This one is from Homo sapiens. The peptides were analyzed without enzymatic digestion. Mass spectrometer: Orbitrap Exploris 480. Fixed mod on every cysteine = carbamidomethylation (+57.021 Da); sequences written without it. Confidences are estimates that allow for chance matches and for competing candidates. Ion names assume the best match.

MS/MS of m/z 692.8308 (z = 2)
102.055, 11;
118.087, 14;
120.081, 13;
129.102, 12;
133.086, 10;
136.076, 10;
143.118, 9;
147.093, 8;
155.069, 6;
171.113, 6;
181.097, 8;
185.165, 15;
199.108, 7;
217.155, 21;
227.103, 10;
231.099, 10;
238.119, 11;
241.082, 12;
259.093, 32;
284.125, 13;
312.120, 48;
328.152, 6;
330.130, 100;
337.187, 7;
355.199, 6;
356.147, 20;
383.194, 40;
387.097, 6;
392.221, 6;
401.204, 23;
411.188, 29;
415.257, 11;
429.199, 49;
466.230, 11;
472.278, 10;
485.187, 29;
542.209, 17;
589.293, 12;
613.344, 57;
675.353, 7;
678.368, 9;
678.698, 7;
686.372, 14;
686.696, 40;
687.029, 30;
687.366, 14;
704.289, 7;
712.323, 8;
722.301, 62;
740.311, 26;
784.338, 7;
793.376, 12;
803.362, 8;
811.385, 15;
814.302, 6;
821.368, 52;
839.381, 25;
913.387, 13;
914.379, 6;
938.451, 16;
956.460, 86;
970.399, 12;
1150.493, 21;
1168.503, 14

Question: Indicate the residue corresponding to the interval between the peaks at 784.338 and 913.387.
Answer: A residue mass of 129.043, that of glutamate (E), matches the observed gap of 129.049.

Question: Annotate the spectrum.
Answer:
- 102.06: a1
- 118.09: y1
- 143.12: int. AV-CO
- 171.11: int. AV
- 181.10: int. PT-H2O
- 199.11: int. PT
- 217.16: y2
- 227.10: int. PE
- 231.10: a2
- 241.08: b2-H2O
- 259.09: b2
- 284.13: int. EGP
- 312.12: b3-H2O
- 330.13: b3
- 355.20: int. GPTV
- 356.15: int. PEE
- 401.20: a4
- 411.19: b4-H2O
- 415.26: y4
- 429.20: b4
- 472.28: y5
- 485.19: int. PEEE
- 542.21: int. PEEEG
- 784.34: b7
- 913.39: b8
- 938.45: y9-H2O
- 956.46: y9
- 970.40: b9
- 1150.49: b11-H2O
- 1168.50: b11

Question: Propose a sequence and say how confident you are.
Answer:
1. EEAVPEEEGPTVV, 0.99

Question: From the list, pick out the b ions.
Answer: b2, b3, b4, b7, b8, b9 and b11.

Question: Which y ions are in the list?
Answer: y1, y2, y4, y5 and y9.

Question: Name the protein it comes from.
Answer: Chromogranin-A (CHGA, P10645), residues 241 to 253.